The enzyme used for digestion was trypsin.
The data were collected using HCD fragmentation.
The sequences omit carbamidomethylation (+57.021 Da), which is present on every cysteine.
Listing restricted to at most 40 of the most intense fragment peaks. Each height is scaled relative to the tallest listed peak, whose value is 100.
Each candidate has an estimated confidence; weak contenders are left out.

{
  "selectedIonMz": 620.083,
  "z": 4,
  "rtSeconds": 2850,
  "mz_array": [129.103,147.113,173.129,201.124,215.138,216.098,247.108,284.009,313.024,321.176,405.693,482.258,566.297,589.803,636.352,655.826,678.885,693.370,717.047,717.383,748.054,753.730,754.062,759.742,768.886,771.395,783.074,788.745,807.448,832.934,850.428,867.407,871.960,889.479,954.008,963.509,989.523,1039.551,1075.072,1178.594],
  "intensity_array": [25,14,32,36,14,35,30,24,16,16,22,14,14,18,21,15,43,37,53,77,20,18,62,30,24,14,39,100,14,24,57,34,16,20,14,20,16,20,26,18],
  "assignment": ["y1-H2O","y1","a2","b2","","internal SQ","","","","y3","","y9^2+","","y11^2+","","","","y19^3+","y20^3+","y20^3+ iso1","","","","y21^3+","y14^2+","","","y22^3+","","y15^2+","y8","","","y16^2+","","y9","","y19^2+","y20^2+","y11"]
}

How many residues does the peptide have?
Length: 23 residues.

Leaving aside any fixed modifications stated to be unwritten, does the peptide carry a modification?
None.

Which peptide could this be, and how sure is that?
ISQATAQIKNLMSQLGTKQDSSK - almost certain

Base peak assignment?
m/z 788.745 corresponds to y22^3+, i.e. the last 22 residues (SQATAQIKNLMSQLGTKQDSSK), charge 3+.

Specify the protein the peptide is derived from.
Syntaxin-12 (STX12, Q86Y82), residues 36 to 58.

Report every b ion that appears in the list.
b2.